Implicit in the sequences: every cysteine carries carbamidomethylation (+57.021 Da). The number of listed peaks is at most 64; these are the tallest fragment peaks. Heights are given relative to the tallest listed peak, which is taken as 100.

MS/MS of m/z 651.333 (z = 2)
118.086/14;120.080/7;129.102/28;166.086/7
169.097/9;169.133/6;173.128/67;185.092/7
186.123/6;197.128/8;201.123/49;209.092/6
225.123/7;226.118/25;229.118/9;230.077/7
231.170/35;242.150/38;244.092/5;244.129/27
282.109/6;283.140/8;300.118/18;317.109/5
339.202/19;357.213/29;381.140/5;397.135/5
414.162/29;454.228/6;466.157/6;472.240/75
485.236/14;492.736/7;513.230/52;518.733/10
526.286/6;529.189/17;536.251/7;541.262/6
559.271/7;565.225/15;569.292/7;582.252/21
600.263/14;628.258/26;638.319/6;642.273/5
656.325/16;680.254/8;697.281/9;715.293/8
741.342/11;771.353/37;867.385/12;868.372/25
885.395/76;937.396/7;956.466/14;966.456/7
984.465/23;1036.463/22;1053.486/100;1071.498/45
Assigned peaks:
| m/z | ion |
|---|---|
| 118.086 | y(1) |
| 231.170 | y(2) |
| 244.129 | b(2) |
| 357.213 | b(3) |
| 472.240 | b(4) |
| 569.292 | b(5) |
| 656.325 | b(6) |
| 771.353 | b(7) |
| 885.395 | b(8) |
| 984.465 | b(9) |
| 492.736 | b(9) 2+ |
| 1071.498 | b(10) |
| 536.251 | b(10) 2+ |
| 226.118 | b(2)-H2O |
| 339.202 | b(3)-H2O |
| 454.228 | b(4)-H2O |
| 638.319 | b(6)-H2O |
| 867.385 | b(8)-H2O |
| 868.372 | b(8)-NH3 |
| 966.456 | b(9)-H2O |
| 1053.486 | b(10)-H2O |
| 956.466 | a(9) |
| 173.128 | int(SI-CO) |
| 185.092 | int(PS) |
| 201.123 | int(SI) |
| 229.118 | int(ID) |
| 230.077 | int(DN) |
| 282.109 | int(DPS-H2O) |
| 300.118 | int(DPS) |
| 317.109 | int(SDN) |
| 414.162 | int(PSDN) |
| 513.230 | int(PSDNV) |
| 600.263 | int(PSDNVS) |
Possible peptides:
1. DKIDPSDNVSIV | 0.99
Formula: C55H92N14O22 | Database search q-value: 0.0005 | Source protein: Probable aconitate hydratase, mitochondrial (aco-2, P34455) | Residues: 710-721 | Taxon: Caenorhabditis elegans | Neutral mass: 1300.651 Da | Cleavage: one end was not made by the enzyme | Order not shown by the fragments: D1-K2

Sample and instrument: Sample organism: Caenorhabditis elegans. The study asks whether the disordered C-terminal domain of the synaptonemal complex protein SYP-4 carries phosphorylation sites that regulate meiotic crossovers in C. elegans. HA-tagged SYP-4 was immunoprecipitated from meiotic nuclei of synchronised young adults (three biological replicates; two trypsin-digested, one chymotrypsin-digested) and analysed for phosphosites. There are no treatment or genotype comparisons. Experimental condition: strain: syp-4::ha(ie29); gfp::cosa-1(meIs8); genotype: HA-tagged SYP-4, GFP-tagged COSA-1; material: meiotic nuclei from germline; time: young adult (48 hours after L1); medium: peptone-enriched nematode growth medium with E. coli OP50; treatment: bait: anti-HA antibody (SYP-4::HA); extract: anti-HA immunoprecipitation, in-gel digestion. Peptides were generated by digestion with chymotrypsin.